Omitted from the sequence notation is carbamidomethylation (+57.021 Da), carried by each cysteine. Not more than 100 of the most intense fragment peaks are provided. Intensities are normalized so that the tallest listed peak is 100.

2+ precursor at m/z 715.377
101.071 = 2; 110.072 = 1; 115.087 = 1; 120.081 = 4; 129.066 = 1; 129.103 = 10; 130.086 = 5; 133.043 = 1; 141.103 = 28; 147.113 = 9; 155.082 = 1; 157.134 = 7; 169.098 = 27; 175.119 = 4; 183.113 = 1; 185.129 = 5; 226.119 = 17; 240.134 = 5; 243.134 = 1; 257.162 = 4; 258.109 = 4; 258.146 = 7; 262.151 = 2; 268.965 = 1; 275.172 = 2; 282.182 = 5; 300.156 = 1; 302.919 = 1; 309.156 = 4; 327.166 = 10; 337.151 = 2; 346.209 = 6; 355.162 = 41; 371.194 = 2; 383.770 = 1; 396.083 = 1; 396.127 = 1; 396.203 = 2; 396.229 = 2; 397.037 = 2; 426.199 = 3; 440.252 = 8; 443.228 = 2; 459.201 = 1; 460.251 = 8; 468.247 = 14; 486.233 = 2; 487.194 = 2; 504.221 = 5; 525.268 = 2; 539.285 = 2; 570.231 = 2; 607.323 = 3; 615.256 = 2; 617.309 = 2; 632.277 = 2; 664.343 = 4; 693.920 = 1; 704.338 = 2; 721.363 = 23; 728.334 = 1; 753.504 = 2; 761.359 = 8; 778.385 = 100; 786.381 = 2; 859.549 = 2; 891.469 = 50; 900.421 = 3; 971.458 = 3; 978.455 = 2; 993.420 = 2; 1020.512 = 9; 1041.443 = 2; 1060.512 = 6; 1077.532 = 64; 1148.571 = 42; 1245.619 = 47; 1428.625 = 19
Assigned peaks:
147.113 y1 +K
275.172 y2 +Q
346.209 y3 +A
460.251 y4 +N
607.323 y5 +F
664.343 y6 +G
721.363 y7 +G
778.385 y8 +G
891.469 y9 +I
1020.512 y10 +E
1077.532 y11 +G
1148.571 y12 +A
1245.619 y13 +P
185.129 b2 +LA
282.182 b3 +P
539.285 b6 +AGE
129.103 y1-18
130.086 y1-17
257.162 y2-18
258.146 y2-17
443.228 y4-17
704.338 y7-17
761.359 y8-17
1060.512 y11-17
157.134 a2
129.066 int AG
141.103 int AP-28
169.098 int AP
226.119 int PAG
240.134 int APA
243.134 int EI
258.109 int AGE
300.156 int GEI
355.162 int PAGE
371.194 int AGEI
468.247 int PAGEI
525.268 int PAGEIG
101.071 immonium Q
120.081 immonium F
Candidate peptides: {"LAPAGEIGGGFNAQK": 0.99}
Theoretical neutral mass: 1428.7361 Da | Explained intensity: 84% | Bond coverage: 13 of 14 | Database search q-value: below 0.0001 | Protein: Uncharacterized protein (FUT82_12870, A0A0B7GZW9) | Protein positions: 455-469 | Observed mass: 1428.739 Da

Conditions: Sample conditions: organism: Treponema phagedenis; material: cell pellet. The proteins were cleaved with trypsin. Note that the instrument was Q Exactive.